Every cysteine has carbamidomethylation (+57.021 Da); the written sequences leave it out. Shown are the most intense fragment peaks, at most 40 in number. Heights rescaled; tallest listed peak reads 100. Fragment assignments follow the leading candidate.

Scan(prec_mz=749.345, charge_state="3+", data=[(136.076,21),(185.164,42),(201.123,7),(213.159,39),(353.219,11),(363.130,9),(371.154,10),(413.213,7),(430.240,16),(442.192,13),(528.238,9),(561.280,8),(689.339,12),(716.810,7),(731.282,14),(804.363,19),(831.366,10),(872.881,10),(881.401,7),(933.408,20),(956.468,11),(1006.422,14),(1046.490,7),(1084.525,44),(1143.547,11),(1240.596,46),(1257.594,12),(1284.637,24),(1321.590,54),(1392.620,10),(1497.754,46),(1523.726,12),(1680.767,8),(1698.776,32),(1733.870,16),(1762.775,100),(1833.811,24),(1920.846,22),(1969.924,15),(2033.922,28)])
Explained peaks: [(136.076, "Imm-Y"), (413.213, "y4-NH3"), (430.240, "y4"), (561.280, "y5"), (689.339, "y7"), (804.363, "y8"), (933.408, "y9"), (1006.422, "b8"), (1046.490, "y10"), (1143.547, "y11"), (1240.596, "y12"), (2033.922, "y18")]
Assignment: (fo)-SPWSNKYDPPLEDGAMPSAR
Certainty: 0.20
Next best: S(fo)PWSNKYDPPLEDGAMPSAR (prob. 0.10); SPWS(fo)NKYDPPLEDGAMPSAR (prob. 0.05)
Observed mass: 2245.013 Da

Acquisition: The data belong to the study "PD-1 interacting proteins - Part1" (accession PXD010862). The biological material was derived from Mus musculus. Recorded for this sample: material: CD4+ effector T cells; extract: Strep-Tactin affinity purification of PD-1 complexes. The protease used was trypsin. Data acquired on Orbitrap Fusion Lumos. Multiply charged fragments may be listed at their singly charged m/z, since the data were charge-deconvoluted.